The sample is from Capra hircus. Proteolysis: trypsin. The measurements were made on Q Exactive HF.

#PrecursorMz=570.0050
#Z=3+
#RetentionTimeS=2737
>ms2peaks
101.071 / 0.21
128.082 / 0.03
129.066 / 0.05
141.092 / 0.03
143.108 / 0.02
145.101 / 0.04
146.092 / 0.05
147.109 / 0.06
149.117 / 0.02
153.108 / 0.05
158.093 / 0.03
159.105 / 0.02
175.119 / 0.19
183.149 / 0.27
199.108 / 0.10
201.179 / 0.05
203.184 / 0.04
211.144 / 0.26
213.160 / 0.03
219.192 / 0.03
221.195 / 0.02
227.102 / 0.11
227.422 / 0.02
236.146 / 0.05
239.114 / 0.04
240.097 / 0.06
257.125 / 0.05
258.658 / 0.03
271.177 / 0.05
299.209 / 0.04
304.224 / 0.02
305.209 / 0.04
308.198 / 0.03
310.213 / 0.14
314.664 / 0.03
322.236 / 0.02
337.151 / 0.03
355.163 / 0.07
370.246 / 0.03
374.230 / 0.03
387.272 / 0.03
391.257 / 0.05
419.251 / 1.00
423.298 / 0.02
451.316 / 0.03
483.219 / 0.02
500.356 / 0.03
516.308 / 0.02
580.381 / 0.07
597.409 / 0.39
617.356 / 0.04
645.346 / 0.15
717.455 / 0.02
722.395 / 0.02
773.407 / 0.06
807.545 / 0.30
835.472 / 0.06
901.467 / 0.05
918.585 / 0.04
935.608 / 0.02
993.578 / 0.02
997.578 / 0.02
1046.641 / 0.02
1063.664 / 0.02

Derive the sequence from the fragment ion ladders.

At charge 3+, a precursor m/z of 570.0050 gives a neutral mass of 1706.993 Da.

y series, C-terminal residue first, counted from water plus a proton (19.018):
y1 175.119: +156.101 = R
y3 387.272: +212.153 = a gap that may be L/I + V (this step gives no order)
y4 500.356: +113.084 = L/I
y5 597.409: +97.053 = P
y7 807.545: +210.136 = a gap that may be L/I + P (this step gives no order)
y8 935.608: +128.063 = Q
y9 1063.664: +128.056 = Q
Gap from the last y ion to MH+: 644.34 = a stretch that the mass alone does not identify

For the b series, read from the N-terminus and start from a proton (1.007):
b1 419.251: +418.244 = N with the terminal +304.21
b2 516.308: +97.057 = P
b3 645.346: +129.038 = E
b4 773.407: +128.061 = Q
b5 901.467: +128.060 = Q

Putting the steps together: (+304.21)-NPEQQ(210.136 Da)PL(212.153 Da)R. This is not a full sequence. Each L may be isoleucine.

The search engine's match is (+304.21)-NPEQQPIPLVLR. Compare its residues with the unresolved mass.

210.136: PI, 210.137 by calculation
212.153: VL, 212.152 by calculation
Total: 1706.999 Da calculated, 1706.993 Da from the precursor.

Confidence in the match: firm
Fragment annotation: 101.071 (imm(Q)), 158.093 (y1-NH3+), 175.119 (y1+), 183.149 (PI-CO internal), 199.108 (PE-CO internal), 211.144 (PI internal), 213.160 (LV internal), 227.102 (PE internal), 257.125 (QQ internal), 271.177 (y2-NH3+), 299.209 (y5++), 308.198 (PIP internal), 310.213 (PLV internal), 337.151 (PEQ-H2O internal), 355.163 (PEQ internal), 370.246 (y3-NH3+), 387.272 (y3+), 391.257 (a1+), 419.251 (b1+), 423.298 (IPLV internal), 483.219 (PEQQ internal), 500.356 (y4+), 516.308 (b2+), 580.381 (y5-NH3+), 597.409 (y5+), 617.356 (a3+), 645.346 (b3+), 773.407 (b4+), 807.545 (y7+), 901.467 (b5+), 918.585 (y8-NH3+), 935.608 (y8+), 1046.641 (y9-NH3+), 1063.664 (y9+)